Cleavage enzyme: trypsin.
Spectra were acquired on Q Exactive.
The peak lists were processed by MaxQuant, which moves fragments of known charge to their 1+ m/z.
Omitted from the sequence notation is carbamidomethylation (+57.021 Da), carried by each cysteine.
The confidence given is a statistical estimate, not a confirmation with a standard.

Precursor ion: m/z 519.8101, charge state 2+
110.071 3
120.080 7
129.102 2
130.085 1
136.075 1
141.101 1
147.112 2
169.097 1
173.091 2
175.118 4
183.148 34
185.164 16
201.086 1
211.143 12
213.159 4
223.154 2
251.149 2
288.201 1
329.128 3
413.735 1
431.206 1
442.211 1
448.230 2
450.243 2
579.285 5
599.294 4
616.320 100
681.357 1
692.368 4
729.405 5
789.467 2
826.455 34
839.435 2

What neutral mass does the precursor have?
1037.606 Da, calculated as (m/z − 1.00728) × 2.

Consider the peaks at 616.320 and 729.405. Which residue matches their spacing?
Between the peaks lies a gap of 113.085, matching leucine or isoleucine (L/I), for which the residue mass is 113.084.

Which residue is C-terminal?
Arginine, symbol R.

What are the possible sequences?
LVPLPACLR
How sure: high
Alternative assignments: none close

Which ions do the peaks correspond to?
141.101 internal-PA-CO, 169.097 internal-PA, 175.118 y1, 183.148 internal-PL-CO, 185.164 a2, 211.143 internal-PL, 213.159 b2, 288.201 y2, 329.128 internal-PAC, 413.735 y7++, 431.206 y3-NH3, 442.211 internal-LPAC, 448.230 y3, 599.294 y5-NH3, 616.320 y5, 729.405 y6, 826.455 y7

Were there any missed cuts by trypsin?
None present.

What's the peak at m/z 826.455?
m/z 826.455, ion y7, the last 7 residues (PLPACLR), charge 1+.